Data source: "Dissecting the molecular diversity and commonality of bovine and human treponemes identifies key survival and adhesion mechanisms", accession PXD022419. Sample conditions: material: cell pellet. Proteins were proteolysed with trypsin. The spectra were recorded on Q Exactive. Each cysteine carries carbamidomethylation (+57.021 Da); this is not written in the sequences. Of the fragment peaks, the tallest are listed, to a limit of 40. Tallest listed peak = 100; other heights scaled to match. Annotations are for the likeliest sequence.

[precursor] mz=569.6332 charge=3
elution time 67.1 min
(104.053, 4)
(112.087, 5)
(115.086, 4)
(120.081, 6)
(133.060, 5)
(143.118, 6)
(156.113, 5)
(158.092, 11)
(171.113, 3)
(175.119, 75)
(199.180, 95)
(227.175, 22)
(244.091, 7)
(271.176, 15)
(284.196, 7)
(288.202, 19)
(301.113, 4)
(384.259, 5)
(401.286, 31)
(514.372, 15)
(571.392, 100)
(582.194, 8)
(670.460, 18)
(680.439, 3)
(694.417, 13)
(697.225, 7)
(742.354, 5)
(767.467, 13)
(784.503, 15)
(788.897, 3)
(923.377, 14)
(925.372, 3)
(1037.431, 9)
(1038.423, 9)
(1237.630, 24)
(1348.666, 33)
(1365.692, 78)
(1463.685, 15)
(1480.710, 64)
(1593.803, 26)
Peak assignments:
175.12: y1
288.20: y2
401.29: y3
514.37: y4
571.39: y5
670.46: y6
784.50: y7
1237.63: y12
1365.69: y13
1480.71: y14
1593.80: y15
227.18: b2
1037.43: b10
158.09: y1-NH3
271.18: y2-NH3
384.26: y3-NH3
1348.67: y13-NH3
1463.69: y14-NH3
788.90: y15-NH3²⁺
199.18: a2
143.12: int(GL-CO)
171.11: int(GL)
244.09: int(DQ)
284.20: int(GLL)
301.11: int(DQG)
104.05: immonium M
112.09: immonium R-NH3
Best hit: LLDQGMAGDNVGLLLR + a sodium ion in place of a proton (+21.982 Da) (site open) [high, 90%]
From protein: Elongation factor Tu (tuf, A0AA87NW34)
Protein positions: 266-281